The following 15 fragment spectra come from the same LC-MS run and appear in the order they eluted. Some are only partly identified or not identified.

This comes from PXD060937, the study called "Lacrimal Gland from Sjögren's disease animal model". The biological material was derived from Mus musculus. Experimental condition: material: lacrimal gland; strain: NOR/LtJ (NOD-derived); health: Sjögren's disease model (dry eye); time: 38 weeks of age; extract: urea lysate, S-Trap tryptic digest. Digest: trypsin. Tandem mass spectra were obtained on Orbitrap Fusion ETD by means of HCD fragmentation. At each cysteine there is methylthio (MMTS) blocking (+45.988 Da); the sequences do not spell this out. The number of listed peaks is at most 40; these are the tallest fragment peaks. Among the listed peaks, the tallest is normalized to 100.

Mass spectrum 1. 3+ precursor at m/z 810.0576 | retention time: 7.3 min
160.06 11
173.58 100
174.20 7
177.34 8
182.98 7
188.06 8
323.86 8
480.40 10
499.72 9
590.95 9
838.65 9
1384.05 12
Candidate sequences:
1. VRPEEEEEQQEPLMEMRLR	40%
Interpreted peaks:
499.72 → b8++

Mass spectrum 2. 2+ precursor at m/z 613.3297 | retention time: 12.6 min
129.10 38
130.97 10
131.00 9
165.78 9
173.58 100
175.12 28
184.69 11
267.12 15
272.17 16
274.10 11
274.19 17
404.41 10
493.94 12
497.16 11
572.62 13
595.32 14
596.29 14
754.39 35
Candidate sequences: unidentified

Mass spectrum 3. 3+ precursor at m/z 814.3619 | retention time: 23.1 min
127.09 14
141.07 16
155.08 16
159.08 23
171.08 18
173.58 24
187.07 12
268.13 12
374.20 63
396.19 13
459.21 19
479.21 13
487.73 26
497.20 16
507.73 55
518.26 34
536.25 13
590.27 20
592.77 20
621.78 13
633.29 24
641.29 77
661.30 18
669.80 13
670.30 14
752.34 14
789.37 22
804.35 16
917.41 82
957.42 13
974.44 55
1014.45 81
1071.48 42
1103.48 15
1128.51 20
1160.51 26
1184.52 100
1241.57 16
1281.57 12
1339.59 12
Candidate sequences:
1. NASVQDAATNSTAFNENDVPVCK	45%
Interpreted peaks:
1281.57 → y11+
641.29 → y11++
1128.51 → y21++
1160.51 → b12+

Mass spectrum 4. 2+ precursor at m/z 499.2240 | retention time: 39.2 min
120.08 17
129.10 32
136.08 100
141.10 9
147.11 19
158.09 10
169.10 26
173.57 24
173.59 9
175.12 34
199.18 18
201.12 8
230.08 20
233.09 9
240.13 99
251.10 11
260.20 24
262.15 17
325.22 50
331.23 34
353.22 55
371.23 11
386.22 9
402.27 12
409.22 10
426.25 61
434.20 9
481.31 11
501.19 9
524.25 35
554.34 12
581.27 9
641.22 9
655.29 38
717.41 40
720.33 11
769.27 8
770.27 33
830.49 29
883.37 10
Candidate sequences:
1. GGDLMAYDR	99%
Theoretical neutral mass: 996.4335 Da; Precursor mass error: -0.0 ppm; Cleavages seen: 4 of 8; Taxon: Mus musculus; Order not fixed by the main ion series: G1-D3, A6-D8
Interpreted peaks:
175.12 → y1+ +R
524.25 → y4+ +AYD
655.29 → y5+ +M
230.08 → b3+ +GGD
158.09 → y1-NH3+
136.08 → Imm-Y

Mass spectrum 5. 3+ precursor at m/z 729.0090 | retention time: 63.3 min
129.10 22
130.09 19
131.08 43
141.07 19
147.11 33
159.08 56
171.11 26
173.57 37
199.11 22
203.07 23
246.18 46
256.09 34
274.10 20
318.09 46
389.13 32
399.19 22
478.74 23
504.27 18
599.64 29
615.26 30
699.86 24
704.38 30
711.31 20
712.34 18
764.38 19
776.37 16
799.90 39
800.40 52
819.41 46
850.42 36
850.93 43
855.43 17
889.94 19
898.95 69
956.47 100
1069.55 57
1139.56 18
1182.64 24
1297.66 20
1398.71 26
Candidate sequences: not identified

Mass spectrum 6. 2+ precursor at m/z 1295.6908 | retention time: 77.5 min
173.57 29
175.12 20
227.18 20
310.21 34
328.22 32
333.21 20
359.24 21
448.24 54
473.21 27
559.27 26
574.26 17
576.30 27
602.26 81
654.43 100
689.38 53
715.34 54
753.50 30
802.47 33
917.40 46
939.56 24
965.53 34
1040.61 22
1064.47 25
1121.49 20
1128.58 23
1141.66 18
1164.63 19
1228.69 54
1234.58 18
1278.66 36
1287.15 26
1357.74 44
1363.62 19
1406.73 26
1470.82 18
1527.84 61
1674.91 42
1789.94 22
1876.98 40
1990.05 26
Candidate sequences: no confident match
Several fragments fit a peptide of similar m/z: TFSHELSDFGLESTTGEVPVVAIR (2+), giving y1+ 175.12, y3+ 359.24, b4+ 473.21, b5+ 602.26, y6+ 654.43, b6+ 715.34, y7+ 753.50, b8+ 917.40, y9+ 939.56, y10+ 1040.61, b9+ 1064.47, b10+ 1121.49, y11+ 1141.66, y12+ 1228.69, b11+ 1234.58, y13+ 1357.74, b12+ 1363.62, y14+ 1470.82, y15+ 1527.84, y16+ 1674.91, y17+ 1789.94, y18+ 1876.98, y19+ 1990.05

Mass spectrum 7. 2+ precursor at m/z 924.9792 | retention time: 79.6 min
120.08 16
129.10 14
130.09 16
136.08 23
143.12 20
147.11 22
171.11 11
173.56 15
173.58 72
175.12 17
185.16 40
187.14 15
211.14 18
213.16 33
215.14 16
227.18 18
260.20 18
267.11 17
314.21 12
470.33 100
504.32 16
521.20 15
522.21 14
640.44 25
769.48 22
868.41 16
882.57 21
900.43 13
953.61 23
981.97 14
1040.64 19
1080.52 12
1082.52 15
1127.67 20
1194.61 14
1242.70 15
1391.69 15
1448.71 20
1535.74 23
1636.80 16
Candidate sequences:
1. VLTSGCDSSALEGLPLIK	99%
Theoretical neutral mass: 1847.9373 Da; Precursor mass error: +3.6 ppm; Cleavages seen: 14 of 17; Taxon: Mus musculus; Order not fixed by the main ion series: V1-L2, G13-L14, P15-L16
Interpreted peaks:
147.11 → y1+ +K
260.20 → y2+ +I
470.33 → y4+ +PL
640.44 → y6+ +GL
769.48 → y7+ +E
882.57 → y8+ +L
953.61 → y9+ +A
1040.64 → y10+ +S
1127.67 → y11+ +S
1242.70 → y12+ +D
1391.69 → y13+ +C
1448.71 → y14+ +G
1535.74 → y15+ +S
1636.80 → y16+ +T
213.16 → b2+ +VL
314.21 → b3+ +T
129.10 → y1-H2O+
130.09 → y1-NH3+
185.16 → a2+
143.12 → int GL-CO
171.11 → int GL
187.14 → int LT-CO
211.14 → int LP
215.14 → int LT
227.18 → int LI

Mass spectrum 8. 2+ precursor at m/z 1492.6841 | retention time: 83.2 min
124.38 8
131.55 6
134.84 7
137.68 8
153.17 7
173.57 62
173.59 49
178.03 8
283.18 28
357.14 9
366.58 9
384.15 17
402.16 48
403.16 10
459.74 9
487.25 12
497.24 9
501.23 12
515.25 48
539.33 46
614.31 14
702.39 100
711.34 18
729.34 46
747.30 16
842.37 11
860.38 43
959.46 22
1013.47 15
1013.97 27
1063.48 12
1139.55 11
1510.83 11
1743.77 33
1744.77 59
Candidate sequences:
1. SGDAAIVDMVPGKPMCVESFSDYPPLGR	90%
Theoretical neutral mass: 2983.3588 Da; Precursor mass error: -1.7 ppm; Cleavages seen: 9 of 27; Taxon: Mus musculus; Order not fixed by the main ion series: S1-A5, P11-K13, P14-D22, P24-R28
Interpreted peaks:
539.33 → y5+
702.39 → y6+ +Y
1743.77 → y15+
1013.47 → y18++ +PGK
402.16 → b5+
515.25 → b6+ +I
614.31 → b7+ +V
729.34 → b8+ +D
860.38 → b9+ +M
959.46 → b10+ +V
384.15 → b5-H2O+
497.24 → b6-H2O+
711.34 → b8-H2O+
842.37 → b9-H2O+
487.25 → a6+
283.18 → int PGK
1013.97 → y18++ 13C
1744.77 → y15+ 13C

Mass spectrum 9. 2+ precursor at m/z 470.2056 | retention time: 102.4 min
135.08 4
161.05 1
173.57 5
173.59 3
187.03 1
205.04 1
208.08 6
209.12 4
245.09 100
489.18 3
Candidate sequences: none found

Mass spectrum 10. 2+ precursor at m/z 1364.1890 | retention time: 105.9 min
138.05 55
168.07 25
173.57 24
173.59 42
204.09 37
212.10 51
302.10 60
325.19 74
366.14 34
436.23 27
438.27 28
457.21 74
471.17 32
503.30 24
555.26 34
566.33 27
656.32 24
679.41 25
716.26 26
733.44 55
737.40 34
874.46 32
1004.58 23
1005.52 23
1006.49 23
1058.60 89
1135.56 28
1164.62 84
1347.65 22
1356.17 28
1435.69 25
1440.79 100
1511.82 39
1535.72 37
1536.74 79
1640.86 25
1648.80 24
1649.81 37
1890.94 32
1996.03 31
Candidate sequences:
1. DDAVPNLIQLITNSVEMHAYTVQR	90%
Theoretical neutral mass: 2726.3698 Da; Precursor mass error: -2.3 ppm; Cleavages seen: 6 of 23; Taxon: Mus musculus; Order not fixed by the main ion series: D1-A3, V4-L10, T12-M17, A19-Y20, T21-R24
Interpreted peaks:
503.30 → y4+
737.40 → y6+ +AY
874.46 → y7+ +H
1535.72 → y13+
1648.80 → y14+ +I
302.10 → b3+ +DDA
1649.81 → y14+ 13C
Likely co-fragmented peptide: QCPIMDPAWEAPEGVPIDAIIFGGR (2+), giving y4+ 436.23, y7+ 733.44, y10+ 1058.60, y14+ 1440.79, y15+ 1511.82

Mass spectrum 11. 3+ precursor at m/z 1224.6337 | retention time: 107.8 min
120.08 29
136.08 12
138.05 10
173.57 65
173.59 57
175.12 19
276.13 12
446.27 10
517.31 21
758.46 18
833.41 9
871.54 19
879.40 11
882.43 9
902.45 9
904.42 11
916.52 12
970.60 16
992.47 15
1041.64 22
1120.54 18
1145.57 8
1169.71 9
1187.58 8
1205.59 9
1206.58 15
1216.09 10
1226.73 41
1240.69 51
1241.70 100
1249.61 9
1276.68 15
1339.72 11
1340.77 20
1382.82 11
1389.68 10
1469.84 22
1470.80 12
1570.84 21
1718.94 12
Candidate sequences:
1. M(ox)LVDFEQLQPGDSVIQNASNSGVGQAVIQIASALR	90%
Theoretical neutral mass: 3670.8625 Da; Precursor mass error: +4.6 ppm; Cleavages seen: 14 of 34; Taxon: Mus musculus; Order not fixed by the main ion series: M1-Q7, P10-N20, G22-V23, Q29-I30, S32-L34
Interpreted peaks:
175.12 → y1+ +R
446.27 → y4+ +SAL
517.31 → y5+ +A
758.46 → y7+ +QI
871.54 → y8+ +I
970.60 → y9+ +V
1041.64 → y10+ +A
1169.71 → y11+ +Q
1226.73 → y12+ +G
1382.82 → y14+ +GV
1469.84 → y15+ +S
1276.68 → y26++
879.40 → b7+
992.47 → b8+ +L
1120.54 → b9+ +Q
120.08 → Imm-F

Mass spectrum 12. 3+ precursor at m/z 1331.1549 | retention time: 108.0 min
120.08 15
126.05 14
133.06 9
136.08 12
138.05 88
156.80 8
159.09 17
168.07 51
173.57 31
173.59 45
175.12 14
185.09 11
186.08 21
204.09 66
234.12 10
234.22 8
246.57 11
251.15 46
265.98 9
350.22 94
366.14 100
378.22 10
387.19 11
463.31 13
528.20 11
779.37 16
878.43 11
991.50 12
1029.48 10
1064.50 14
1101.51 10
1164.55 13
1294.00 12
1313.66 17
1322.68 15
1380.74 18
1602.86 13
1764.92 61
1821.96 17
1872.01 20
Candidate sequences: not identified

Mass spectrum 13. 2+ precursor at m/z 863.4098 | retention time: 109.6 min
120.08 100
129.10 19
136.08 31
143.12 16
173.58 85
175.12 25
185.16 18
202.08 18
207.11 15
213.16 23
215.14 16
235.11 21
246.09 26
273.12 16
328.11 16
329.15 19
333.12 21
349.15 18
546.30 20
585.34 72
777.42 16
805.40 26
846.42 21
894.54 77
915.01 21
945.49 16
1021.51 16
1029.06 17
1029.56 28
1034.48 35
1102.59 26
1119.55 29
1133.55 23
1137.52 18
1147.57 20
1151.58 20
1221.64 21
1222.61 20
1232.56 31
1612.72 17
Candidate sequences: no peptide assigned

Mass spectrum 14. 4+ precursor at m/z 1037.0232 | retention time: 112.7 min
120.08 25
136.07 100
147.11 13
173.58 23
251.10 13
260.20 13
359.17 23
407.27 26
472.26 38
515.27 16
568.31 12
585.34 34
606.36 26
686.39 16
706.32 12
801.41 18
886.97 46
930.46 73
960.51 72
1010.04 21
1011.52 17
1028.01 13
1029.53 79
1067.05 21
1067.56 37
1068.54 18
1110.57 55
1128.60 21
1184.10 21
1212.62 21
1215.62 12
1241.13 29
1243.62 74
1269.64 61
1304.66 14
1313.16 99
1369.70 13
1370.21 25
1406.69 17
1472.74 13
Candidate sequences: no peptide assigned
Several fragments fit a peptide of similar m/z: NPFLITDEVVDYISGGGFSNVFPRPPYQEEAVAQFLK (4+), giving y1+ 147.11, y2+ 260.20, b3+ 359.17, y3+ 407.27, b4+ 472.26, b5+ 585.34, y5+ 606.36, b6+ 686.39, b7+ 801.41, b8+ 930.46, b9+ 1029.53, b10+ 1128.60, b11+ 1243.62, b12+ 1406.69

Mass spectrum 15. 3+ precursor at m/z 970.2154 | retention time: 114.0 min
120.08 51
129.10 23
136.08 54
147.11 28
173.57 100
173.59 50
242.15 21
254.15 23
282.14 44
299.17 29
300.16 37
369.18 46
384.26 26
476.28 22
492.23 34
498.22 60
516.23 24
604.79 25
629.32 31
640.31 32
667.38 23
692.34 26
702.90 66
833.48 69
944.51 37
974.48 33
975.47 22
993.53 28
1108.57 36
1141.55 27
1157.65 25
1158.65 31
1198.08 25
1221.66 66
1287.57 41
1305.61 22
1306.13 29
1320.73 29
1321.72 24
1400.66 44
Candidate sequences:
1. ALGGIGPVDLLVNNAALVIM(ox)QPFLEVTK	90%
Theoretical neutral mass: 2907.6144 Da; Precursor mass error: +3.4 ppm; Cleavages seen: 8 of 27; Taxon: Mus musculus; Order not fixed by the main ion series: A1-G3, I5-L17, M20-Q21, P22-L24, E25-T27
Interpreted peaks:
147.11 → y1+ +K
476.28 → y4+ +EVT
833.48 → y7+ +PFL
1108.57 → y9+ +M(ox)Q
1221.66 → y10+ +I
1320.73 → y11+ +V
242.15 → b3+ +ALG
299.17 → b4+ +G
129.10 → y1-H2O+
944.51 → y8-NH3+
1157.65 → y10-CH4SO+
254.15 → int GPV
369.18 → int GPVD
120.08 → Imm-F
1158.65 → y10-CH4SO+ 13C